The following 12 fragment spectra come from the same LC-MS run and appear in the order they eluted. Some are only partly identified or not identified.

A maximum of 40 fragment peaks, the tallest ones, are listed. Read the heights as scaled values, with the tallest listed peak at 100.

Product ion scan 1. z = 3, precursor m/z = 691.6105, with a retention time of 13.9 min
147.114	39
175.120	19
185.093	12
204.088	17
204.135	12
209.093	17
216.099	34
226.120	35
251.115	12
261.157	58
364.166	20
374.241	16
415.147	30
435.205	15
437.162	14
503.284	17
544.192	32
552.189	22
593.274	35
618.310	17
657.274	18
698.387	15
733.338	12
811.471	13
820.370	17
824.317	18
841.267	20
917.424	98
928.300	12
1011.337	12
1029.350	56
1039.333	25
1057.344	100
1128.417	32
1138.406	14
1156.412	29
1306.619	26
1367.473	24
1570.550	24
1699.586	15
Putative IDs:
1. GSQNTEGESEVPSDDEINK with a calcium ion in place of two protons (+37.947 Da); the site is not settled | 90%
Observed mass: 2071.810 Da
Peak labels: y1 (147.114), internal-PS (185.093), internal-SQ (216.099), y2 (261.157), y3 (374.241), internal-PSDD (415.147), y4 (503.284), internal-PSDDE (544.192), y5 (618.310), internal-PSDDEI (657.274), y6 (733.338), y7 (820.370), b8 (841.267), y8 (917.424), b9 (928.300), a10 (1029.350), b10-H2O (1039.333), b10 (1057.344), a11 (1128.417), b11-H2O (1138.406), b11 (1156.412), b15 (1570.550), b16 (1699.586)

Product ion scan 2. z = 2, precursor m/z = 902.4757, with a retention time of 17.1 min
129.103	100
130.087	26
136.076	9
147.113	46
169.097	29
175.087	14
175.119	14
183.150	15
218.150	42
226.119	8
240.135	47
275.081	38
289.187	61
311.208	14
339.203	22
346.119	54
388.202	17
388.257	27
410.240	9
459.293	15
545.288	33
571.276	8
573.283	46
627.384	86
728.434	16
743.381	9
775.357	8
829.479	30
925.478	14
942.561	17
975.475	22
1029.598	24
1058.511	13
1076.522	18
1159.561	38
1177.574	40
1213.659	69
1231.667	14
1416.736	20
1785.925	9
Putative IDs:
1. KVC[Carbamidomethyl]GGAW[Oxidation]SLTTPAAVAAK | 90%
Precursor mass error: +1.1 ppm
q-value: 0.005
Observed mass: 1802.937 Da
Peak labels: y1-H2O (129.103), y1-NH3 (130.087), y1 (147.113), internal-PA (169.097), y2 (218.150), internal-PAA (240.135), internal-C[Carbamidomethyl]GG (275.081), y3 (289.187), internal-PAAV (339.203), internal-C[Carbamidomethyl]GGA (346.119), b3 (388.202), y4 (388.257), internal-PAAVA (410.240), y5 (459.293), a6 (545.288), b6 (573.283), y7 (627.384), y8 (728.434), b7 (775.357), y9 (829.479), y10 (942.561), b9 (975.475), y11 (1029.598), b10-H2O (1058.511), b10 (1076.522), b11-H2O (1159.561), b11 (1177.574), y12-H2O (1213.659), y12 (1231.667)

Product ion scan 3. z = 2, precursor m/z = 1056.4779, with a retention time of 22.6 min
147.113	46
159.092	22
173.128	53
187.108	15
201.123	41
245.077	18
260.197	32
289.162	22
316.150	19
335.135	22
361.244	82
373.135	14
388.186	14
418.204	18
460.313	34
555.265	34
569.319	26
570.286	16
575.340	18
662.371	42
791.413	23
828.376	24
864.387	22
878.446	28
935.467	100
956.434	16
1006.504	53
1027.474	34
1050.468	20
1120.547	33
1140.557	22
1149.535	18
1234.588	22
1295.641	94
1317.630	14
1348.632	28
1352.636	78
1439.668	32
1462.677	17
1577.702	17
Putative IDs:
1. SLYGNN[Deamidated]NNNNAGSESDVTLK | 85%
2. SLYGN[Deamidated]NNNNNAGSESDVTLK | 10%
The site of the modification is ambiguous.
Precursor mass error: +0.4 ppm
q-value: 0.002
Observed mass: 2110.941 Da
Peak labels (best match): y1 (147.113), a2 (173.128), b2 (201.123), y2 (260.197), internal-DVT (316.150), internal-YGN (335.135), y3 (361.244), y4 (460.313), y5 (575.340), y6 (662.371), y7 (791.413), y8 (878.446), y9 (935.467), y10 (1006.504), y11 (1120.547), y12 (1234.588), y13 (1348.632), y14 (1462.677), y15 (1577.702)

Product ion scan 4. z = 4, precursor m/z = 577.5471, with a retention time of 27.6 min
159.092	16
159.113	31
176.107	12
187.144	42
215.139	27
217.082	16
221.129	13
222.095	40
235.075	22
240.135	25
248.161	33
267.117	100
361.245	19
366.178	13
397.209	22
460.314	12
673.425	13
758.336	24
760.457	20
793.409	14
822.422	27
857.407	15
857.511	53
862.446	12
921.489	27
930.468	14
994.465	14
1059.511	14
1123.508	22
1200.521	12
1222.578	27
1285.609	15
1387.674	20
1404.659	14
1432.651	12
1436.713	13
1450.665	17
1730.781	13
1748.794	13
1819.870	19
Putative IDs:
1. EKVNGESTFIGIHPSNVVLTK with a calcium ion in place of two protons (+37.947 Da) (unlocalised) | 40%
Observed mass: 2306.159 Da
Peak labels: b2-H2O (240.135), y2 (248.161), y3 (361.245), y4 (460.314), y6 (673.425), y7 (760.457), y8 (857.511), b11 (1200.521), b13-H2O (1432.651), b13 (1450.665), b16-H2O (1730.781), b16 (1748.794)

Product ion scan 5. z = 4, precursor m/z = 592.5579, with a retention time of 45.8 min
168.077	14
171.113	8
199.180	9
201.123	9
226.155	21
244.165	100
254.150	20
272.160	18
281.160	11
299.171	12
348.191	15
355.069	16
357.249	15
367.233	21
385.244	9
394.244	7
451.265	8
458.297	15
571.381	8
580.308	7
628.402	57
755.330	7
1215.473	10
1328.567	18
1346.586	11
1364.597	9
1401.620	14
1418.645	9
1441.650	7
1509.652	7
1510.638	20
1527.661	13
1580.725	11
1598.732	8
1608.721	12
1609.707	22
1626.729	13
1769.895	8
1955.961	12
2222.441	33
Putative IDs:
1. QGLLGENEEKLDYVLGLTLPK with a calcium ion in place of two protons (+37.947 Da); the site is not settled | 90%
Observed mass: 2366.202 Da
Peak labels: b2-H2O (168.077), internal-GL (171.113), y2-H2O (226.155), y2 (244.165), internal-GLT-H2O (254.150), internal-GLT (272.160), b3-H2O (281.160), b3 (299.171), y3 (357.249), internal-LGLT (385.244), b4-H2O (394.244), b5-H2O (451.265), y4 (458.297), y5 (571.381), y6 (628.402), b13-H2O++ (755.330), b12-H2O (1346.586), b12 (1364.597), b13-H2O (1509.652), b13-NH3 (1510.638), b13 (1527.661), a14 (1598.732), b14-H2O (1608.721), b14-NH3 (1609.707), b14 (1626.729), y17 (1955.961)

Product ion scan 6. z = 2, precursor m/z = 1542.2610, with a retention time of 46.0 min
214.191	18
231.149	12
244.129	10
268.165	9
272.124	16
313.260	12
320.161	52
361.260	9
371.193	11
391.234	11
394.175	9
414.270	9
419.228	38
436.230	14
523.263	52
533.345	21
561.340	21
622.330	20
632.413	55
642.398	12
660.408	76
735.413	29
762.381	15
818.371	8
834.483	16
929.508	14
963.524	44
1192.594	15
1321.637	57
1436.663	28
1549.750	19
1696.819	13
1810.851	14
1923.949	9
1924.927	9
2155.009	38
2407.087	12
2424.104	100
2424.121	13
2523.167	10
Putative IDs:
1. KITAFVPGDGC[Propionamide]LNFIDENDEVLVSGFGR | 75%
Observed mass: 3082.507 Da
Peak labels: a2 (214.191), internal-VSG (244.129), internal-TAF (320.161), b4 (414.270), internal-TAFV (419.228), y4 (436.230), y5 (523.263), a5 (533.345), b5 (561.340), y6 (622.330), a6 (632.413), b6-H2O (642.398), b6 (660.408), y7 (735.413), y8 (834.483), b9 (929.508), y9 (963.524), y11 (1192.594), y12 (1321.637), y13 (1436.663), y14 (1549.750), y15 (1696.819), y16 (1810.851), y17 (1923.949), y19 (2155.009), y22-NH3 (2407.087), y22 (2424.121), y23 (2523.167)

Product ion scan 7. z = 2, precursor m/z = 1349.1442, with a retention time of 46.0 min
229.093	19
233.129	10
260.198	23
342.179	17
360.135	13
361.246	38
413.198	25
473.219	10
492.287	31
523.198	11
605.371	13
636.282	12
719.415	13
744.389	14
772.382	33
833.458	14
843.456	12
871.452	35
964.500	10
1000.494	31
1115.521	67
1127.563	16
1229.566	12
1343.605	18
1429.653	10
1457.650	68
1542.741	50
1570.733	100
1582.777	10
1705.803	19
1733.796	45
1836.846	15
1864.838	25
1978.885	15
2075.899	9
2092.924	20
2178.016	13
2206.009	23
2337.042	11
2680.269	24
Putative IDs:
1. C[Pyro-carbamidomethyl]IRPYVVEDNNNIYMNNLMTLK | 70%
Observed mass: 2696.274 Da
Peak labels: internal-NN (229.093), y2 (260.198), internal-NNI (342.179), internal-MNN (360.135), y3 (361.246), b3 (413.198), internal-MNNL (473.219), y4 (492.287), internal-YMNN (523.198), y5 (605.371), y6 (719.415), a6 (744.389), b6 (772.382), y7 (833.458), a7 (843.456), b7 (871.452), y8 (964.500), b8 (1000.494), b9 (1115.521), y9 (1127.563), b10 (1229.566), b11 (1343.605), a12 (1429.653), b12 (1457.650), a13 (1542.741), b13 (1570.733), y13 (1582.777), a14 (1705.803), b14 (1733.796), a15 (1836.846), b15 (1864.838), b16 (1978.885), b17-NH3 (2075.899), b17 (2092.924), a18 (2178.016), b18 (2206.009), b19 (2337.042)

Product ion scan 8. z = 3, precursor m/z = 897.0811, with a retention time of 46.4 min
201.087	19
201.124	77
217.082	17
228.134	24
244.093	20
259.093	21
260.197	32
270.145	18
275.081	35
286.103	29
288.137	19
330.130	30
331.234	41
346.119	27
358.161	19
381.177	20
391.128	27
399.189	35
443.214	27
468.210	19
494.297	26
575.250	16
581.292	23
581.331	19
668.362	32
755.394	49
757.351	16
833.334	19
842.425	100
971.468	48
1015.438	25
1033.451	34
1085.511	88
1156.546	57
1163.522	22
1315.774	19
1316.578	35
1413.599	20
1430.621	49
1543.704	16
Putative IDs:
1. SISEC[Propionamide]LAEEIINC[Carbamidomethyl]ANESSSSYAIK | 70%
Observed mass: 2688.221 Da
Peak labels: internal-AE (201.087), b2 (201.124), internal-SE (217.082), internal-IN (228.134), internal-NE (244.093), internal-EE (259.093), y2 (260.197), b3-H2O (270.145), internal-NC[Carbamidomethyl] (275.081), internal-C[Propionamide]L (288.137), internal-AEE (330.130), y3 (331.234), internal-NC[Carbamidomethyl]A (346.119), internal-SEC[Propionamide] (391.128), b4-H2O (399.189), internal-LAEE (443.214), y4 (494.297), y5 (581.331), y6 (668.362), y7 (755.394), b7-H2O (757.351), y8 (842.425), y9 (971.468), b9-H2O (1015.438), b9 (1033.451), y10 (1085.511), y11 (1156.546), y12 (1316.578), y13-NH3 (1413.599), y13 (1430.621), y14 (1543.704)

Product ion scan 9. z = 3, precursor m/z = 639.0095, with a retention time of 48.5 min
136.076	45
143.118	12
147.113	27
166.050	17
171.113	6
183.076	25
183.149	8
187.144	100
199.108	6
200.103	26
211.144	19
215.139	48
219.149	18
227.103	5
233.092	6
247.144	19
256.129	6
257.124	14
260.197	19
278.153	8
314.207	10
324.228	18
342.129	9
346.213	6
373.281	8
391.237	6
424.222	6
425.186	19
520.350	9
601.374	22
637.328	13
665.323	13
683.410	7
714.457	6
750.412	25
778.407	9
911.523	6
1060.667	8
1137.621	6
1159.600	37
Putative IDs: no peptide assigned
Observed mass: 1914.007 Da

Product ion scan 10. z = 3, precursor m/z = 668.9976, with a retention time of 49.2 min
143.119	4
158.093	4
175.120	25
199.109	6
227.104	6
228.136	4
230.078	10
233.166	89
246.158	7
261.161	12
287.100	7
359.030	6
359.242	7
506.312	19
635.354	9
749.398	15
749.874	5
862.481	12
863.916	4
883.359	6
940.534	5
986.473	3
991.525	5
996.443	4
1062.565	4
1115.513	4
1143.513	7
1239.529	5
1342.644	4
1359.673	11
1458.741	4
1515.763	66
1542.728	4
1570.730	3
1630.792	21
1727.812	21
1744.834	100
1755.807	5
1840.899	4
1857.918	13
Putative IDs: unknown
Observed mass: 2003.971 Da

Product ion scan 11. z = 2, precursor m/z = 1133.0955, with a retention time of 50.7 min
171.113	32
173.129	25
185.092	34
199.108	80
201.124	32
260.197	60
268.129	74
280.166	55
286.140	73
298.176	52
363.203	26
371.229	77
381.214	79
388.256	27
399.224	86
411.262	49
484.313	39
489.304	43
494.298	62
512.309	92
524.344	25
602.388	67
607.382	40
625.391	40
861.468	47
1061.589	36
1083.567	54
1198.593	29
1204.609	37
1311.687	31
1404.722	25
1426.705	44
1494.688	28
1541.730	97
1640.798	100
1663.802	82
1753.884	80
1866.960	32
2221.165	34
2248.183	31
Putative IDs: no reliable match
Observed mass: 2264.176 Da

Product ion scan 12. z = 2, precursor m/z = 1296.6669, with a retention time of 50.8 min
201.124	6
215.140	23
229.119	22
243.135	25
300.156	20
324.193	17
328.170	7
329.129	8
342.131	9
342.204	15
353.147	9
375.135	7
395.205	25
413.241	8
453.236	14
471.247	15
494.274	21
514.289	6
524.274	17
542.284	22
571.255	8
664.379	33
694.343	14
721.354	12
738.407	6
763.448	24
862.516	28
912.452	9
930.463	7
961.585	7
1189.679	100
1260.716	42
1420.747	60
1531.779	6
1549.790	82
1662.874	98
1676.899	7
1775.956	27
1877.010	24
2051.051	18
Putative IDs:
1. EIVEAC[Propionamide]TIIEC[Carbamidomethyl]APMVVVGIVGYR | 90%
Precursor mass error: +1.2 ppm
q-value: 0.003
Observed mass: 2591.319 Da
Peak labels: internal-VE-CO (201.124), a2 (215.140), internal-VE (229.119), b2 (243.135), internal-VEA (300.156), b3-H2O (324.193), internal-PMV (328.170), internal-C[Carbamidomethyl]AP (329.129), b3 (342.204), internal-EAC[Propionamide] (375.135), y3 (395.205), internal-IVEA (413.241), b4-H2O (453.236), b4 (471.247), y4 (494.274), a5 (514.289), b5-H2O (524.274), b5 (542.284), y6 (664.379), y7 (763.448), y8 (862.516), b8-H2O (912.452), b8 (930.463), y9 (961.585), y11 (1189.679), y12 (1260.716), y13 (1420.747), y14-H2O (1531.779), y14 (1549.790), y15 (1662.874), y16 (1775.956), y17 (1877.010), y18 (2051.051)

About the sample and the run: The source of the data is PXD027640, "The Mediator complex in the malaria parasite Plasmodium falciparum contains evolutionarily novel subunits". Taxon: Plasmodium falciparum 3D7. Experimental condition: strain: 3D7; genotype: PfMed31 HA-tagged; treatment: bait: PfMed31-HA. Cleaved with trypsin. The instrument was Q Exactive.